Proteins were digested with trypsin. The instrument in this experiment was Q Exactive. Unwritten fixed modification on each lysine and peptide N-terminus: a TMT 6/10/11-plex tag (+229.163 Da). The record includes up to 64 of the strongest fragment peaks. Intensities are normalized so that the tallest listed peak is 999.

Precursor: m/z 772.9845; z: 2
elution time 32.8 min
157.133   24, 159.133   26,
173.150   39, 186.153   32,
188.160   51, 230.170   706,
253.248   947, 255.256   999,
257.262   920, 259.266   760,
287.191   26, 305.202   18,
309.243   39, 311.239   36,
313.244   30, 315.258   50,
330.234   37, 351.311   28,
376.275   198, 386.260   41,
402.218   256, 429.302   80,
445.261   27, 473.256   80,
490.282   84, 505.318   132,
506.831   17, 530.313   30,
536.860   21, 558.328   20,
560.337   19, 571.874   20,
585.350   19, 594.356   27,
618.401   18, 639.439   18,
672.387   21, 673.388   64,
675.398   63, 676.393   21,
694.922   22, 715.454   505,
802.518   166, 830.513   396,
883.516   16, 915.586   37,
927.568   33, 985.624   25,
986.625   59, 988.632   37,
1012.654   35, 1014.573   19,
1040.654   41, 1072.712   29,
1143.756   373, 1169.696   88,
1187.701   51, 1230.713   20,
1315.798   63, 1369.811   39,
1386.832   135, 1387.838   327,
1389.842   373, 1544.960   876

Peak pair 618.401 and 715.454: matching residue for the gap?
Subtraction gives 97.053, which matches the residue mass of proline (P) (97.053).

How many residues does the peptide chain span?
Its length is 8 residues.

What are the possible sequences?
{"GDAKPIEK": "99%"}

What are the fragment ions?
{"parent": 1544.960, "cleaved tag": 230.170, "y4": 715.454, "b4": 830.513, "y6": 1143.756, "b2": 402.218, "y1": 376.275, "a4": 802.518, "y2": 505.318, "b7": 1169.696, "b3": 473.256, "b6": 1040.654, "a6": 1012.654, "b5": 927.568, "y5": 1072.712, "a3": 445.261, "b1": 287.191, "y5²⁺": 536.860, "b7²⁺": 585.350, "int(AKPI)": 639.439, "y3": 618.401}

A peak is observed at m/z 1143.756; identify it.
The identity of the m/z 1143.756 peak is y6: the last 6 residues (AKPIEK), charge 1+.